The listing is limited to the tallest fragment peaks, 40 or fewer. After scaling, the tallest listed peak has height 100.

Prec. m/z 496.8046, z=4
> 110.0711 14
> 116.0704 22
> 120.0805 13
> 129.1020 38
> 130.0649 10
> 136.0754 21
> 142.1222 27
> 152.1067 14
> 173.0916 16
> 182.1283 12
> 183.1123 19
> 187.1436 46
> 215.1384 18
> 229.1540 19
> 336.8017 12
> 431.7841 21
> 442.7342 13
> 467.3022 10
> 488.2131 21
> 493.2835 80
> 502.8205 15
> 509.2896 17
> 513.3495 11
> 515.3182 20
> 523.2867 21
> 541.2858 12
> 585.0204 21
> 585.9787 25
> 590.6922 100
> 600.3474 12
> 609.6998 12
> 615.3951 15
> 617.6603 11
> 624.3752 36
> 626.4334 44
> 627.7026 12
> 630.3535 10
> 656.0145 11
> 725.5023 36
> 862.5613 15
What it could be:
* LTPRWTPKAAHVLRKPI	confident
Chemical formula: C93H154N28O20
Theoretical neutral mass: 1983.1894 Da
Precursor mass error: -0.1 ppm
Share of listed intensity explained: 47%
Source protein: Protein FAM234A (FAM234A, Q9H0X4)
Protein's organism: Homo sapiens
Precursor neutral mass: 1983.189 Da
Identified fragments: y2 = 229.1540; y4 = 513.3495; y5 = 626.4334; y6 = 725.5023; y7 = 862.5613; y7++ = 431.7841; y8++ = 467.3022; y9++ = 502.8205; y11++ = 615.3951; y15+++ = 590.6922; y16+++ = 624.3752; b2 = 215.1384; b11++ = 630.3535; a2 = 187.1436; internal TPRW = 541.2858; imm(H) = 110.0711

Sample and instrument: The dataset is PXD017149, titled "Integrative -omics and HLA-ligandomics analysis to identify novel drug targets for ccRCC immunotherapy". The sample is from Homo sapiens. Sample conditions: material: tumor tissue; clinical group: clear cell renal cell carcinoma; extract: HLA class II peptides (Tü39 and L243 immunoprecipitation). The peptides went into the measurement without being digested by a protease. Note that the data were acquired on LTQ Orbitrap with HCD fragmentation.